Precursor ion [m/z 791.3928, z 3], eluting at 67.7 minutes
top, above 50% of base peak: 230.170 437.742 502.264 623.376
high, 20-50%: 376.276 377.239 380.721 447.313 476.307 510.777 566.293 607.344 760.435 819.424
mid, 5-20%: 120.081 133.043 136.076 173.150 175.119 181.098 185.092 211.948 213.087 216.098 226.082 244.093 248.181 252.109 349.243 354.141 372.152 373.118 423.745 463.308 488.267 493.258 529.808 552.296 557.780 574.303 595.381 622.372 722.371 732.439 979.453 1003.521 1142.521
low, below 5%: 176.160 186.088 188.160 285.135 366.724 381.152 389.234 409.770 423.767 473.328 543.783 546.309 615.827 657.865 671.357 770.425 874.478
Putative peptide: [+229.1629]-FVFHNEQVYC[+57.0215]PDC[+57.0215]AK[+229.1629]
Match probability: 0.99
Calculated monoisotopic mass: 2371.1495 Da; Precursor error: +3.0 ppm; Backbone bonds with an ion: 14 of 14; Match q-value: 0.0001; Measured neutral mass: 2371.157 Da
Ions assigned: 376.276: y1 | 447.313: y2 | 607.344: y3 | 722.371: y4 | 819.424: y5 | 979.453: y6 | 1142.521: y7 | 377.239: b1 | 476.307: b2 | 623.376: b3 | 760.435: b4 | 380.721: b4^2+ | 874.478: b5 | 437.742: b5^2+ | 1003.521: b6 | 502.264: b6^2+ | 566.293: b7^2+ | 615.827: b8^2+ | 493.258: b6-H2O^2+ | 557.780: b7-NH3^2+ | 349.243: a1 | 595.381: a3 | 732.439: a4 | 185.092: internal PD-CO | 213.087: internal PD | 216.098: internal NE-CO | 226.082: internal NE-H2O | 244.093: internal NE | 252.109: internal HN | 285.135: internal FH | 354.141: internal NEQ-H2O | 372.152: internal NEQ | 373.118: internal C[+57.0215]PD | 381.152: internal HNE | 120.081: imm F | 133.043: imm C(cam) | 136.076: imm Y | 230.170: cleaved tag

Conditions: Sample organism: Mus musculus. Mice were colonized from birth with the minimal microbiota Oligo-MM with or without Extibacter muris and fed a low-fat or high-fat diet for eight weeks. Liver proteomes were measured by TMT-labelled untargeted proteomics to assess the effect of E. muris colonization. Sample conditions: material: liver. The digestion used trypsin. Tandem mass spectra were obtained on Q Exactive HF.